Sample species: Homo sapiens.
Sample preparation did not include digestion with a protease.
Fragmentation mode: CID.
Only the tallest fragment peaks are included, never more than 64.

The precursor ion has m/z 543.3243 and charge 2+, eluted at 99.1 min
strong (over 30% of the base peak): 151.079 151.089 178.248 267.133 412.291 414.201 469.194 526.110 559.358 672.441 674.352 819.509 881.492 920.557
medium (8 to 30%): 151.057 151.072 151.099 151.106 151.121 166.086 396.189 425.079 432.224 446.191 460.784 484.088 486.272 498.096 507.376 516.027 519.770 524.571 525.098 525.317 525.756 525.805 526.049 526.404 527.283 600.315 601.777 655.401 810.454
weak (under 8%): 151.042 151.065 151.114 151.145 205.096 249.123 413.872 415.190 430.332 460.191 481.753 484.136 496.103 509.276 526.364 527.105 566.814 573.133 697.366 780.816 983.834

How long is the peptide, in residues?
Residue count: 9.

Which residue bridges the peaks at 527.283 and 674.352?
The separation is 147.069, consistent with phenylalanine (F) at residue mass 147.068.

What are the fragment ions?
166.086 -> y1, 267.133 -> y2, 414.201 -> y3, 527.283 -> y4, 674.352 -> y5, 412.291 -> b4, 559.358 -> b5, 672.441 -> b6, 819.509 -> b7, 920.557 -> b8, 460.784 -> b8^2, 249.123 -> y2-H2O, 396.189 -> y3-H2O, 509.276 -> y4-H2O

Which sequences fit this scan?
KALVFLFTF
Confidence: 0.99
Next best: none

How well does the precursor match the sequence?
+1.8 ppm, based on a calculated m/z of 543.3233.